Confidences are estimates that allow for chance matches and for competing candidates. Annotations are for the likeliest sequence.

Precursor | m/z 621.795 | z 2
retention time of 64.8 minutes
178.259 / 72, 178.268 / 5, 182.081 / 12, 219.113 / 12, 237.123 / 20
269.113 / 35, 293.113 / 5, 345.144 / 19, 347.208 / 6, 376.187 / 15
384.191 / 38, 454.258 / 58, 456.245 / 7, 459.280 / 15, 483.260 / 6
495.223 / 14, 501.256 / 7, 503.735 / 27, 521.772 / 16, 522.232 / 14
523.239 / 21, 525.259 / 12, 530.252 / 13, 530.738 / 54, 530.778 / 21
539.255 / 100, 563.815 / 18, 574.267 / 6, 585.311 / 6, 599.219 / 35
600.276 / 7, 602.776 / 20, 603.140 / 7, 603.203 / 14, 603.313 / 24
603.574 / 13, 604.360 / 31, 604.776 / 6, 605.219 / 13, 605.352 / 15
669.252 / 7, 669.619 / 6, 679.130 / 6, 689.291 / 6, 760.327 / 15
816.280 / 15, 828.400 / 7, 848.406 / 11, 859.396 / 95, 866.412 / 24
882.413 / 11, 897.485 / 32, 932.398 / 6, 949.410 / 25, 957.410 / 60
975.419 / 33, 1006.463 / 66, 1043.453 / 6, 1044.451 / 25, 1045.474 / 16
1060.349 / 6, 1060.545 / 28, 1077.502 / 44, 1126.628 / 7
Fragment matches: [(539.26, "b10++"), (859.40, "b8"), (1006.46, "b9"), (530.74, "b10-NH3++"), (1077.50, "b10"), (384.19, "y3"), (503.74, "b9++"), (237.12, "y2"), (760.33, "b7"), (495.22, "b9-NH3++"), (530.25, "b10-H2O++"), (219.11, "y2-H2O"), (483.26, "y4"), (689.29, "b6"), (574.27, "b5")]
Rank 1: KEMNADAVFAF (99%)
Modifications: none; Formula: C56H83N13O17S; Matched intensity: 37%; Cleavages seen: 6 of 10

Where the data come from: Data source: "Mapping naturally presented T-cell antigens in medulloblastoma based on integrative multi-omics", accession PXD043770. The specimen is from Homo sapiens. Digestion: none; peptides measured without protease treatment. The peptide ions were fragmented by CID; the mass spectrometer was Orbitrap Fusion Lumos.